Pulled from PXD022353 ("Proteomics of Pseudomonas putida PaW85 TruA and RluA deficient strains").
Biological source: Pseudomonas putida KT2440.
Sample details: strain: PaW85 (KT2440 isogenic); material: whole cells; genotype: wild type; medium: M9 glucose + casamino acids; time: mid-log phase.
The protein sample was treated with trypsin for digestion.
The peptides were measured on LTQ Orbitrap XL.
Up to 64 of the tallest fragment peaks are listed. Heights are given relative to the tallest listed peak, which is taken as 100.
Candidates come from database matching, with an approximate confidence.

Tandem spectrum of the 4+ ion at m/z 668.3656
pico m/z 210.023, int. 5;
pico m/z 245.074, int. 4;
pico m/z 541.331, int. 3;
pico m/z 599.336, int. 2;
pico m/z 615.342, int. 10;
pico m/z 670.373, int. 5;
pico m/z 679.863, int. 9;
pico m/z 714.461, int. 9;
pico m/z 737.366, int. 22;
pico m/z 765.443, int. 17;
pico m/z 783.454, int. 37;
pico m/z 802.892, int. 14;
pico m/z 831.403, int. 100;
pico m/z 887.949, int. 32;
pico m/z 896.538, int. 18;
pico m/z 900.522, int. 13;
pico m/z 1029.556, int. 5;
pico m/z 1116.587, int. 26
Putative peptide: ELKDIIAILGMDELSEADKQLVAR, probability 90%
Modified residues: none
Calculated mass: 2669.4310 Da
Mass error: +0.9 ppm
Cleavages seen: 12 of 23
Source protein: ATP synthase subunit beta (atpD, Q88BX4)
Residues: 368-391
Species: Pseudomonas putida
Precursor neutral mass: 2669.433 Da
Order taken from the database: E1-I5, I6-A7, A17-D18, K19-R24
Fragment matches: 714.461 -> y(6), 900.522 -> y(8), 1029.556 -> y(9), 1116.587 -> y(10), 615.342 -> y(11)++, 679.863 -> y(12)++, 737.366 -> y(13)++, 802.892 -> y(14)++, 831.403 -> y(15)++, 887.949 -> y(16)++, 599.336 -> b(5), 783.454 -> b(7), 896.538 -> b(8), 765.443 -> b(7)-H2O, 245.074 -> int DE